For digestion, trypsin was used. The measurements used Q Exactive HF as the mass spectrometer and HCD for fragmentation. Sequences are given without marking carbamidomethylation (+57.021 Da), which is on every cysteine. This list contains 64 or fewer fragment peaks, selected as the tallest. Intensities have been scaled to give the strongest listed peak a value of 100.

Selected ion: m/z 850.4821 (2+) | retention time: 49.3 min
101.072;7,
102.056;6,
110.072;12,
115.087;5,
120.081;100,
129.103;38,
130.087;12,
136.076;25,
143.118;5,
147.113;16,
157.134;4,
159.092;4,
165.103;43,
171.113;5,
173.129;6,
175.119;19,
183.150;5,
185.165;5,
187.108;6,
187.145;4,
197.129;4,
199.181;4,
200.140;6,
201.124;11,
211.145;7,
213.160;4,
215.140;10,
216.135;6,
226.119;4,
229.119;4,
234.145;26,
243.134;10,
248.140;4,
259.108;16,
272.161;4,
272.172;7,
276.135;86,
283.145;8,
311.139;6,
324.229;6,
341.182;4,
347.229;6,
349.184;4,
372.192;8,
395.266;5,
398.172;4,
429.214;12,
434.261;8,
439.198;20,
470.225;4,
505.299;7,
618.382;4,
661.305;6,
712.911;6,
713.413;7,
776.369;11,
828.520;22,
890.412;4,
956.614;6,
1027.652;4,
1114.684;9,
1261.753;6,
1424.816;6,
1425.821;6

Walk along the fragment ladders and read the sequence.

The neutral mass is 1698.950 Da for the 2+ precursor at m/z 850.4821.

From a start of water plus a proton (19.018), the y ions read from the C-terminal end:
y1 147.113: +128.095 = K
y2 234.145: +87.032 = S
y3 347.229: +113.084 = L/I
y4 434.261: +87.032 = S
y5 505.299: +71.038 = A
y6 618.382: +113.083 = L/I
y8 828.520: +210.138 = possibly L/I + P (order not shown)
y9 956.614: +128.094 = K
y10 1027.652: +71.038 = A
y11 1114.684: +87.032 = S
y12 1261.753: +147.069 = F
y13 1424.816: +163.063 = Y
From the end of the y ladder to the whole peptide (MH+): 275.14 = possibly F + Q, or K + M(+15.99) (order not shown)

Take a proton (1.007) as the start and read the b series from the N-terminus:
b2 276.135: +275.128 = possibly F + Q, or K + M(+15.99) (order not shown)
b3 439.198: +163.063 = Y

These singly charged ions give only part of the sequence: {275.128}YFSAK{210.138}LASLSK. Any L could be I.

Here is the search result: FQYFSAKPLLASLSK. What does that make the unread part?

The gap of 275.128 is FQ, calculated 275.127.
The gap of 210.138 is PL, calculated 210.137.
Its calculated mass is 1698.934 Da, and the precursor gives 1698.950.

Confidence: very high
Peaks accounted for:
| m/z | ion |
|---|---|
| 147.113 | y1 +K |
| 234.145 | y2 +S |
| 347.229 | y3 +L |
| 434.261 | y4 +S |
| 505.299 | y5 +A |
| 618.382 | y6 +L |
| 828.520 | y8 +PL |
| 956.614 | y9 +K |
| 1027.652 | y10 +A |
| 1114.684 | y11 +S |
| 1261.753 | y12 +F |
| 1424.816 | y13 +Y |
| 712.911 | y13 2+ |
| 276.135 | b2 +FQ |
| 439.198 | b3 +Y |
| 129.103 | y1-H2O |
| 130.087 | y1-NH3 |
| 216.135 | y2-H2O |
| 259.108 | b2-NH3 |
| 248.140 | a2 |
| 173.129 | int SL-CO |
| 183.150 | int PL-CO |
| 200.140 | int AK |
| 201.124 | int SL |
| 211.145 | int PL |
| 272.161 | int LAS |
| 283.145 | int YF-CO |
| 311.139 | int YF |
| 324.229 | int PLL |
| 395.266 | int PLLA |
| 398.172 | int YFS |
| 101.072 | Imm-Q |
| 120.081 | Imm-F |
| 136.076 | Imm-Y |
| 713.413 | y13 2+ isotope |
| 1425.821 | y13 isotope |